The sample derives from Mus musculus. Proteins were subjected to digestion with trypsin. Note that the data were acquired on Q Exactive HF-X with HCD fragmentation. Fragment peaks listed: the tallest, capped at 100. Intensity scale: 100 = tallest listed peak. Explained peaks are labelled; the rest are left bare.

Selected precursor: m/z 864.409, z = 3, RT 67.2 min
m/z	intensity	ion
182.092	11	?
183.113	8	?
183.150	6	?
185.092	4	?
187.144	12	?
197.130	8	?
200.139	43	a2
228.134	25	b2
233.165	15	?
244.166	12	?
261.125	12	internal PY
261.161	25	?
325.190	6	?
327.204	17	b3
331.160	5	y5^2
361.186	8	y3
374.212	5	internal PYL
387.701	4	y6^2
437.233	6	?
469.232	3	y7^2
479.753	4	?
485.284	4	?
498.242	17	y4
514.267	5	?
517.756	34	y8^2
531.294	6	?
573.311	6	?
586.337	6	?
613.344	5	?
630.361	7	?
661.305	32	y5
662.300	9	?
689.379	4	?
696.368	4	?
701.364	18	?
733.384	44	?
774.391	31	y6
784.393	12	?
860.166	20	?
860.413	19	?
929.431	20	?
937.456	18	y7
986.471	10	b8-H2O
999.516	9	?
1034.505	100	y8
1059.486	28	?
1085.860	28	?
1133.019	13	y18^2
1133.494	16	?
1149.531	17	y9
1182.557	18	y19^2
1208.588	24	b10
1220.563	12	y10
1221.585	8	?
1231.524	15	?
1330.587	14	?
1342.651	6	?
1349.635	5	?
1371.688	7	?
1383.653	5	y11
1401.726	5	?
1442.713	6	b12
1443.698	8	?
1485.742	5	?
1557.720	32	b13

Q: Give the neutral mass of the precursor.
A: 2590.205 Da, i.e. (m/z − 1.00728) × 3.

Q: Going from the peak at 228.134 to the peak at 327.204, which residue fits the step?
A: The interval measures 99.070 and matches valine (V), residue mass 99.068.

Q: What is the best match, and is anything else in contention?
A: NLVMFRNEGFYADPYLYHEGR
Match probability: 99%
Other contenders: none in contention

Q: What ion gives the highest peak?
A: The m/z 1034.505 peak is y8, meaning the last 8 residues (PYLYHEGR), charge 1+.

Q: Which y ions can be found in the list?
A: y3, y4, y5, y6, y7, y8, y9, y10, y11, y18 and y19.

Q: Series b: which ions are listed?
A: b2, b3, b10, b12 and b13.

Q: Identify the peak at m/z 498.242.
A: m/z 498.242 = y4; the last 4 residues (HEGR), charge 1+.